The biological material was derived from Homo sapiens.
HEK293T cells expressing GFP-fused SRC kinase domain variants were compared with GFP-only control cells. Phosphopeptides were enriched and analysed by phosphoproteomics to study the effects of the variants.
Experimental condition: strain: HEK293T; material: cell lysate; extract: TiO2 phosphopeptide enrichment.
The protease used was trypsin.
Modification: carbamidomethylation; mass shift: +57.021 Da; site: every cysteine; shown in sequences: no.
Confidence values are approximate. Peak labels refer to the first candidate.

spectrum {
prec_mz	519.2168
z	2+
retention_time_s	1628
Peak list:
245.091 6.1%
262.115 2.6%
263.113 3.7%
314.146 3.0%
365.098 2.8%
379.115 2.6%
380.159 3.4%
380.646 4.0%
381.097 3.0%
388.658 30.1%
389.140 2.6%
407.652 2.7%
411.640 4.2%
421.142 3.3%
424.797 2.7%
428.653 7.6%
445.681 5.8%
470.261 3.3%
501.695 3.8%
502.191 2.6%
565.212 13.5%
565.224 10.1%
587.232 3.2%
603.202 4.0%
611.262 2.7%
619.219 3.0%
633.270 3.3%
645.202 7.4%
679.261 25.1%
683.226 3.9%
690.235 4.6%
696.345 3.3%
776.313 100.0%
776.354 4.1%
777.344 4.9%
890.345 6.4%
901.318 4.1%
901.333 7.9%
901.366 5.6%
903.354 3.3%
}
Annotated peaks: 565.212 y3; 679.261 y4; 776.313 y5; 388.658 y5++; 890.345 y6; 445.681 y6++; 262.115 b2; 245.091 b2-NH3
Sequence: FNPNFY[+79.9663]R [secure, 99%]
Calculated monoisotopic mass: 1036.4168 Da | Precursor mass error: +2.2 ppm | Share of listed intensity explained: 59% | Protein match: Ubiquitin-conjugating enzyme E2 Z (UBE2Z, Q9H832) | Organism: Homo sapiens